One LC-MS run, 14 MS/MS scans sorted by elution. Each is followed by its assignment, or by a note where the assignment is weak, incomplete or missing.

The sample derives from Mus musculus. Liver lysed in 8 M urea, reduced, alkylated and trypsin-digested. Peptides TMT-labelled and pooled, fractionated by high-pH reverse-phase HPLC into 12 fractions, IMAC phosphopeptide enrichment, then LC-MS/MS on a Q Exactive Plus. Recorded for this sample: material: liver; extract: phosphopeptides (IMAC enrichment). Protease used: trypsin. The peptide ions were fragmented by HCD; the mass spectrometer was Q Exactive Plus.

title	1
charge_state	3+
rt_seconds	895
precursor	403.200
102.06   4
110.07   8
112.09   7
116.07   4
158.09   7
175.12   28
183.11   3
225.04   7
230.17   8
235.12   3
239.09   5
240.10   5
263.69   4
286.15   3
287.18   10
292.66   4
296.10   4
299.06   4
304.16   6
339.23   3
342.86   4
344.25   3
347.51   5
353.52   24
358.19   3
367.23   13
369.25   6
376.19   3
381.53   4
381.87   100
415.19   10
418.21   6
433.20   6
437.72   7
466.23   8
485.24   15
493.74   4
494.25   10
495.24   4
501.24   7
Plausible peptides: {"[+229.1629]-RPC[+57.0215]M[+15.9949]QDR": 0.55, "[+229.1629]-RMEEEER": 0.05, "none of these": 0.40}
More than one peptide fits the precursor and some of the fragments.
Assigned peaks (first sequence): 112.09 [Imm-R-NH3] | 158.09 [y1-NH3] | 175.12 [y1] | 230.17 [whole tag] | 381.87 [parent-CH4SO(3+)] | 418.21 [y3] | 501.24 [y4-CH4SO]

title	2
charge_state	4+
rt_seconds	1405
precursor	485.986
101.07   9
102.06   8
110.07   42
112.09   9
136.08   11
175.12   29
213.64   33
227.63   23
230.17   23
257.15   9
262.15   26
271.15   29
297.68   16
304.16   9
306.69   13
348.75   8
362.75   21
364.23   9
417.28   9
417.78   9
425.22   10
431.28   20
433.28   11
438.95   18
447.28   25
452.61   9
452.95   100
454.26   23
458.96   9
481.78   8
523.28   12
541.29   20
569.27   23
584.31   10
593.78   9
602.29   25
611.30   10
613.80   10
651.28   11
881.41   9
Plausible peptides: {"[+229.1629]-SHSVPRS[+79.9663]PSQGSYSR": 0.95}
Residues whose order the peaks leave open: S1-H2, P5-S7, P8-Q10, G11-S12, Y13-S14
Assigned peaks: 101.07 [Imm-Q] | 110.07 [Imm-H] | 112.09 [Imm-R-NH3] | 136.08 [Imm-Y] | 175.12 [y1] | 227.63 [b2(2+)] | 230.17 [whole tag] | 271.15 [b3(2+)] | 425.22 [y3] | 454.26 [b2] | 523.28 [b3-H2O] | 541.29 [b3] | 569.27 [y5] | 602.29 [y11-H3PO4(2+)] | 613.80 [b9-H2O(2+)] | 651.28 [y11(2+)] | 881.41 [y8]

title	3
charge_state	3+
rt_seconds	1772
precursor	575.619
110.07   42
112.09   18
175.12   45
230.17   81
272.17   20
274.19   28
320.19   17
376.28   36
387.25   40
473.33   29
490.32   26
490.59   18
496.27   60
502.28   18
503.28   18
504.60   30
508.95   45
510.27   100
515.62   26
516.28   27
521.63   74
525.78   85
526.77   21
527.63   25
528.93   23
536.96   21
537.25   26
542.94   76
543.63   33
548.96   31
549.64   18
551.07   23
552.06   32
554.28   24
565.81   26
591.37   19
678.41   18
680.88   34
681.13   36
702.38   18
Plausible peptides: {"[+229.1629]-RPSS[+79.9663]M[+15.9949]YSTGGK[+229.1629]": 0.55, "[+229.1629]-RPS[+79.9663]SM[+15.9949]YSTGGK[+229.1629]": 0.25, "[+229.1629]-RPSSM[+15.9949]Y[+79.9663]STGGK[+229.1629]": 0.05}
These differ only in where the modification sits.
Assigned peaks (first sequence): 112.09 [Imm-R-NH3] | 230.17 [whole tag] | 320.19 [b4-H3PO4(2+)] | 376.28 [y1] | 490.32 [y3] | 554.28 [parent-CH4SO(3+)] | 591.37 [y4] | 678.41 [y5]

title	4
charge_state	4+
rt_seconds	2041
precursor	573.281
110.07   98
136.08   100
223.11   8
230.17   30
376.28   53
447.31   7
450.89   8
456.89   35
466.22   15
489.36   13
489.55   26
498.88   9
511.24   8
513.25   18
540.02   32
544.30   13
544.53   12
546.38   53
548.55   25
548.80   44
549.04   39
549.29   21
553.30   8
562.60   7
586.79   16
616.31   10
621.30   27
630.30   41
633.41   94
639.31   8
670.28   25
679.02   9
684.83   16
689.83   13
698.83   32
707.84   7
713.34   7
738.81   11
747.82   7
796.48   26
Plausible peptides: {"[+229.1629]-HSGSDRSS[+79.9663]FSHYSGLK[+229.1629]": 0.60, "[+229.1629]-HSGSDRS[+79.9663]SFSHYSGLK[+229.1629]": 0.30}
These differ only in where the modification sits.
Assigned peaks (first sequence): 110.07 [Imm-H] | 136.08 [Imm-Y] | 230.17 [whole tag] | 376.28 [y1] | 489.36 [y2] | 498.88 [b11(3+)] | 513.25 [b8-H3PO4(2+)] | 546.38 [y3] | 586.79 [b9-H3PO4(2+)] | 630.30 [b10-H3PO4(2+)] | 633.41 [y4] | 670.28 [b10-H2O(2+)] | 698.83 [b11-H3PO4(2+)] | 713.34 [b5] | 738.81 [b11-H2O(2+)] | 747.82 [b11(2+)] | 796.48 [y5]

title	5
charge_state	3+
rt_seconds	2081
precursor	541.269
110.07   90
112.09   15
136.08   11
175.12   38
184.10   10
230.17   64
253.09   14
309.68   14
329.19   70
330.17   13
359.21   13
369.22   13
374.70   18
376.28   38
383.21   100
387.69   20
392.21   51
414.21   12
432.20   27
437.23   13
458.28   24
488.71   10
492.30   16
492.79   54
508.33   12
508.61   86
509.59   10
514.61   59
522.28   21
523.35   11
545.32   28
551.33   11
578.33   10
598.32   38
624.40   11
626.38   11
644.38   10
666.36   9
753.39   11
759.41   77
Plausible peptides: {"[+229.1629]-LDSVDGPGRS[+79.9663]PGR": 0.99}
Residues whose order the peaks leave open: L1-D2, G6-S10, P11-G12
Assigned peaks: 112.09 [Imm-R-NH3] | 175.12 [y1] | 230.17 [whole tag] | 329.19 [y3] | 383.21 [y8-H3PO4(2+)] | 432.20 [y8(2+)] | 458.28 [b2] | 508.61 [parent-H3PO4(3+)] | 545.32 [b3] | 598.32 [b10-H3PO4(2+)] | 644.38 [b4] | 759.41 [b5]

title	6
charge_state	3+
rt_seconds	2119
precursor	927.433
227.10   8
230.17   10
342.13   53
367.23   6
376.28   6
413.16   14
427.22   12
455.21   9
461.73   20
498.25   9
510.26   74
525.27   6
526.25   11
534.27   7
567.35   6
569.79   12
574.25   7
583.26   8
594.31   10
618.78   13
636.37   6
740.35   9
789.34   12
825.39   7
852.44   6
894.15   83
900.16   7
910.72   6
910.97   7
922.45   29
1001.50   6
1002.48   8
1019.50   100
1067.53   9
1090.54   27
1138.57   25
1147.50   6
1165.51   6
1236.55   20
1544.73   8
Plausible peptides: {"[+229.1629]-HSLS[+79.9663]SESQAPEDIAPPGSSPHANR": 0.55, "[+229.1629]-HSLSS[+79.9663]ESQAPEDIAPPGSSPHANR": 0.35, "[+229.1629]-HS[+79.9663]LSSESQAPEDIAPPGSSPHANR": 0.05}
These differ only in where the modification sits.
Assigned peaks (first sequence): 227.10 [int(PE)] | 230.17 [whole tag] | 342.13 [int(PED)] | 367.23 [b1] | 413.16 [int(APED)] | 455.21 [int(PEDI)] | 461.73 [y9(2+)] | 510.26 [y10(2+)] | 526.25 [int(PEDIA)] | 534.27 [b8-H3PO4(2+)] | 567.35 [b3] | 569.79 [b9-H3PO4(2+)] | 574.25 [b8-H2O(2+)] | 583.26 [b8(2+)] | 594.31 [y5] | 618.78 [b9(2+)] | 636.37 [b4-H3PO4] | 740.35 [b12-H3PO4(2+)] | 789.34 [b12(2+)] | 825.39 [y8] | 852.44 [b6-H3PO4] | 922.45 [y9] | 1001.50 [y10-H2O] | 1002.48 [y10-NH3] | 1019.50 [y10] | 1067.53 [b8-H3PO4] | 1090.54 [y11] | 1138.57 [b9-H3PO4] | 1147.50 [b8-H2O] | 1165.51 [b8] | 1236.55 [b9] | 1544.73 [y15]

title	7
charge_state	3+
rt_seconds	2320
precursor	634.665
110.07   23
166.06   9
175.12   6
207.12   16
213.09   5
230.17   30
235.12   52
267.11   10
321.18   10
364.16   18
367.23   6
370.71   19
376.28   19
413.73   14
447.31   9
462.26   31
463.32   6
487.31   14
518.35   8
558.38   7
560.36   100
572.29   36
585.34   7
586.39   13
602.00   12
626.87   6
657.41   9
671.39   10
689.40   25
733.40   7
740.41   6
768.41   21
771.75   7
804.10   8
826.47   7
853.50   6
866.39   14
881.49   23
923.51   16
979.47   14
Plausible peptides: {"[+229.1629]-SEGS[+79.9663]PVLPHEPSK[+229.1629]": 0.90, "[+229.1629]-S[+79.9663]EGSPVLPHEPSK[+229.1629]": 0.05}
These differ only in where the modification sits.
Residues whose order the peaks leave open: S1-V6, P11-S12
Assigned peaks (first sequence): 110.07 [Imm-H] | 207.12 [int(PH-CO)] | 230.17 [whole tag] | 235.12 [int(PH)] | 267.11 [int(HE)] | 364.16 [int(PHE)] | 376.28 [y1] | 413.73 [y5(2+)] | 462.26 [y6(2+)] | 560.36 [y3] | 572.29 [b4-H3PO4] | 602.00 [parent-H3PO4(3+)] | 671.39 [y4-H2O] | 689.40 [y4] | 768.41 [b6-H3PO4] | 826.47 [y5] | 866.39 [b6] | 881.49 [b7-H3PO4] | 923.51 [y6] | 979.47 [b7]

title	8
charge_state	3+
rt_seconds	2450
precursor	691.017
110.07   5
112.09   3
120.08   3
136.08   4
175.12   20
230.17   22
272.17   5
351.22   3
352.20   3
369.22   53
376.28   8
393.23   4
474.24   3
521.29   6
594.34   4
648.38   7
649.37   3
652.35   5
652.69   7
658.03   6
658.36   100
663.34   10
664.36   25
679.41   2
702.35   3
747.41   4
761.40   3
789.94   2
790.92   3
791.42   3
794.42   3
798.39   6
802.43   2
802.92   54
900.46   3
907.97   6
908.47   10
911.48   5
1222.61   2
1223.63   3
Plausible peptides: {"[+229.1629]-YQYGGLNSGRPVT[+79.9663]PPR": 0.99}
Residues whose order the peaks leave open: Y3-G5, N7-R10, P11-V12
Assigned peaks: 112.09 [Imm-R-NH3] | 136.08 [Imm-Y] | 175.12 [y1] | 230.17 [whole tag] | 272.17 [y2] | 351.22 [y3-H2O] | 352.20 [y3-NH3] | 369.22 [y3] | 393.23 [b1] | 521.29 [b2] | 648.38 [y6-H3PO4] | 658.36 [parent-H3PO4(3+)] | 663.34 [b10(2+)] | 761.40 [b12(2+)] | 790.92 [y15-H3PO4(2+)] | 791.42 [y15-H3PO4(2+) 13C] | 798.39 [b5] | 802.92 [b13-H3PO4(2+)] | 911.48 [b6]

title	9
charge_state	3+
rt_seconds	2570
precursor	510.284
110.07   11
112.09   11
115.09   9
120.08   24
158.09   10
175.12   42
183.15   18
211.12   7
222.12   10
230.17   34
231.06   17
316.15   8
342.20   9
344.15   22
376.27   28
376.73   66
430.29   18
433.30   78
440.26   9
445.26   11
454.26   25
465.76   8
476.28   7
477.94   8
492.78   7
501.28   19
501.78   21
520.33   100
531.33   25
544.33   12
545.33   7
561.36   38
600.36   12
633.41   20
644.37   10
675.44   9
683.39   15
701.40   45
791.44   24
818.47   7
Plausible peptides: {"[+229.1629]-SITST[+79.9663]PLSGK[+229.1629]": 0.55, "[+229.1629]-SITS[+79.9663]TPLSGK[+229.1629]": 0.45}
These differ only in where the modification sits.
Assigned peaks (first sequence): 230.17 [whole tag] | 376.27 [y1] | 430.29 [b2] | 433.30 [y2] | 520.33 [y3] | 531.33 [b3] | 600.36 [b4-H2O] | 633.41 [y4] | 701.40 [b5-H3PO4]

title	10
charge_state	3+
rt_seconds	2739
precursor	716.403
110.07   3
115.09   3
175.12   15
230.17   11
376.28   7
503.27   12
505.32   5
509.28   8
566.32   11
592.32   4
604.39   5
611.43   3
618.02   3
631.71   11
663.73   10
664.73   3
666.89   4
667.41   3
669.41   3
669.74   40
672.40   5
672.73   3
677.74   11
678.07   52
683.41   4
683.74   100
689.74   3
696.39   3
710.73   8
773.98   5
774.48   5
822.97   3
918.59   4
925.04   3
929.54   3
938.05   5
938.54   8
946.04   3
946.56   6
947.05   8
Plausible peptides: {"[+229.1629]-ASDSLSARPS[+79.9663]VRPLLLR": 0.75, "[+229.1629]-ASDS[+79.9663]LSARPSVRPLLLR": 0.05, "[+229.1629]-ASDSLS[+79.9663]ARPSVRPLLLR": 0.05}
These differ only in where the modification sits.
Assigned peaks (first sequence): 175.12 [y1] | 230.17 [whole tag] | 503.27 [b3] | 509.28 [b8(2+)] | 592.32 [b10-H3PO4(2+)] | 611.43 [y5] | 683.74 [parent-H3PO4(3+)] | 710.73 [parent-NH3(3+)] | 773.98 [y14-H3PO4(2+)] | 774.48 [y14-H3PO4(2+) 13C] | 822.97 [y14(2+)] | 938.05 [b16-H3PO4(2+)] | 938.54 [b16-H3PO4(2+) 13C]

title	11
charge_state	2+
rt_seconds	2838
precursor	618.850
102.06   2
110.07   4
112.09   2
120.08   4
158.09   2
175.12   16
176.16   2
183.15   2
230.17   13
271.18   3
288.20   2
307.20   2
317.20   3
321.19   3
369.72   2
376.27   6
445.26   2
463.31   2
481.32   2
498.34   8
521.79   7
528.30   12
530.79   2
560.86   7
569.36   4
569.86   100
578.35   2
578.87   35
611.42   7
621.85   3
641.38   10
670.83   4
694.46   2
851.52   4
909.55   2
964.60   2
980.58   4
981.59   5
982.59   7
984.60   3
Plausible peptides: {"[+229.1629]-SQT[+79.9663]LPIIR": 0.99}
Residues whose order the peaks leave open: P5-I6
Assigned peaks: 112.09 [Imm-R-NH3] | 158.09 [y1-NH3] | 175.12 [y1] | 230.17 [whole tag] | 271.18 [y2-NH3] | 288.20 [y2] | 317.20 [b1] | 445.26 [b2] | 481.32 [y4-NH3] | 498.34 [y4] | 528.30 [b3-H3PO4] | 569.86 [parent-H3PO4(2+)] | 611.42 [y5] | 641.38 [b4-H3PO4] | 694.46 [y6-H3PO4] | 851.52 [b6-H3PO4] | 964.60 [b7-H3PO4]

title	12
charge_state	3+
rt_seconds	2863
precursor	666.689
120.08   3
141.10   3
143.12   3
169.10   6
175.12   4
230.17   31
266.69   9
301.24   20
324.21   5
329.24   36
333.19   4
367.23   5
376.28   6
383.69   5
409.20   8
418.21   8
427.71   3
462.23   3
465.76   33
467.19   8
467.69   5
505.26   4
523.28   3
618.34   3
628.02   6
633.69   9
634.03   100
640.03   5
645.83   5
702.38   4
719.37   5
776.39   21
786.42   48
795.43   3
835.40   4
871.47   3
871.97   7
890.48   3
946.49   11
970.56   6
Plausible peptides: {"[+229.1629]-VPAIGSFS[+79.9663]PGEDRK[+229.1629]": 0.70, "[+229.1629]-VPAIGS[+79.9663]FSPGEDRK[+229.1629]": 0.25}
These differ only in where the modification sits.
Assigned peaks (first sequence): 120.08 [Imm-F] | 141.10 [int(PA-CO)] | 169.10 [int(PA)] | 230.17 [whole tag] | 266.69 [y2(2+)] | 301.24 [a1] | 324.21 [y3(2+)] | 329.24 [b1] | 376.28 [y1] | 465.76 [y6(2+)] | 634.03 [parent-H3PO4(3+)] | 645.83 [y10-H3PO4(2+)] | 702.38 [y11-H3PO4(2+)] | 786.42 [y13-H3PO4(2+)] | 835.40 [y13(2+)] | 970.56 [b8-H3PO4]

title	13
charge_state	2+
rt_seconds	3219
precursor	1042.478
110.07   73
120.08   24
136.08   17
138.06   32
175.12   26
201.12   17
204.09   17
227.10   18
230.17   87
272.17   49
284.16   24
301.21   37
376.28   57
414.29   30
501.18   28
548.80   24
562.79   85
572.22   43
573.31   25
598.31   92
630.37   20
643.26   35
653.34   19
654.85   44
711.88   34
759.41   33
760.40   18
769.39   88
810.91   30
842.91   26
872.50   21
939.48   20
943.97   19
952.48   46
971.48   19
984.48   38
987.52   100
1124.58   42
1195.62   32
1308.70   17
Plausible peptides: {"[+229.1629]-AISEELDHALNDM[+15.9949]TS[+79.9663]I": 0.80, "[+229.1629]-AISEELDHALNDM[+15.9949]T[+79.9663]SI": 0.15}
These differ only in where the modification sits.
Assigned peaks (first sequence): 110.07 [Imm-H] | 201.12 [y2-H3PO4] | 230.17 [whole tag] | 301.21 [b1] | 414.29 [b2] | 562.79 [b8(2+)] | 598.31 [b9(2+)] | 630.37 [b4] | 654.85 [b10(2+)] | 711.88 [b11(2+)] | 759.41 [b5] | 769.39 [b12(2+)] | 842.91 [b13(2+)] | 872.50 [b6] | 987.52 [b7] | 1124.58 [b8] | 1195.62 [b9] | 1308.70 [b10]

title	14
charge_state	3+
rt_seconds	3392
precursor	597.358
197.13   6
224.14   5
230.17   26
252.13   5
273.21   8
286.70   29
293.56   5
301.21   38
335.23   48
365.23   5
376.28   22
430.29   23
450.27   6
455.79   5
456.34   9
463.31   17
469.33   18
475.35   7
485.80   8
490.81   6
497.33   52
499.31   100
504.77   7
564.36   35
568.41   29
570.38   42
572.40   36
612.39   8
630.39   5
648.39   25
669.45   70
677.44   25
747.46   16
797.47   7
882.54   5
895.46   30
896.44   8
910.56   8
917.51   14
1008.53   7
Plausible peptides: {"[+229.1629]-VTS[+79.9663]LANLIPPVK[+229.1629]": 0.98}
Residues whose order the peaks leave open: V1-T2, S3-N6
Assigned peaks: 197.13 [int(PV)] | 230.17 [whole tag] | 286.70 [y3(2+)] | 335.23 [y4(2+)] | 376.28 [y1] | 430.29 [b2] | 475.35 [y2] | 499.31 [b3-H3PO4] | 572.40 [y3] | 612.39 [b4-H3PO4] | 669.45 [y4] | 797.47 [b6-H3PO4] | 895.46 [b6] | 910.56 [b7-H3PO4] | 1008.53 [b7]